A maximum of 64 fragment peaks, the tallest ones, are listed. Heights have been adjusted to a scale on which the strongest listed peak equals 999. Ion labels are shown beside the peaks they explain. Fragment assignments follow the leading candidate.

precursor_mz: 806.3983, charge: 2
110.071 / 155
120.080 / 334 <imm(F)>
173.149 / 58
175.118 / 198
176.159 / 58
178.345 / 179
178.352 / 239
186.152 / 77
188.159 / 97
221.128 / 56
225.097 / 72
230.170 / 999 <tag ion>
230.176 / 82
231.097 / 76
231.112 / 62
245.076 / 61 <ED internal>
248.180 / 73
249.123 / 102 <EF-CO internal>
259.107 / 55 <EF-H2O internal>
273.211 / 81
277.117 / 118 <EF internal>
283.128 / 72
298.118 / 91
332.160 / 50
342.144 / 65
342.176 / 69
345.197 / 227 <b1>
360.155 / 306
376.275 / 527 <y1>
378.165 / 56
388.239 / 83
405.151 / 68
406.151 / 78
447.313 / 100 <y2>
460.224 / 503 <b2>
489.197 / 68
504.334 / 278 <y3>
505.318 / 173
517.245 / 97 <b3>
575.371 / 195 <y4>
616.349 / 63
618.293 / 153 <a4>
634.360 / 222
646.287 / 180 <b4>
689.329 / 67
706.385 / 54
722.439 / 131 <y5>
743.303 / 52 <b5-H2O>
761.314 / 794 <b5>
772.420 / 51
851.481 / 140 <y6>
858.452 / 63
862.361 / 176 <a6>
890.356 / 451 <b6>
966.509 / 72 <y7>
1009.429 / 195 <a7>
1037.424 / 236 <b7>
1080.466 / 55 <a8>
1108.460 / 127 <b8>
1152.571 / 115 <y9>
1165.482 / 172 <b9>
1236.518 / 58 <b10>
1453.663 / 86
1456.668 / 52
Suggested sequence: (+229.16)-DDGEDEFAGAK(+229.16) (high, 99%)
Chemical formula: C63[13C]8H108N14[15N]2O26; Calculated mass: 1610.7830 Da; Error: -0.6 ppm; Share of listed intensity explained: 66%; Bond coverage: 10 of 10; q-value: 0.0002; Source protein: Cell cycle and apoptosis regulator protein 2 (Ccar2, Q8VDP4); Location: 656-666; Protein's organism: Mus musculus; Neutral mass: 1610.782 Da

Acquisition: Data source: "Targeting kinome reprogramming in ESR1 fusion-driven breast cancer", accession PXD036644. Species in the dataset: Homo sapiens and Mus musculus. Sample details: material: patient-derived xenograft tumor; clinical group: ER-positive breast cancer; fraction: 04. Digestion protease: trypsin. Fragmentation: HCD; instrument: LTQ Orbitrap.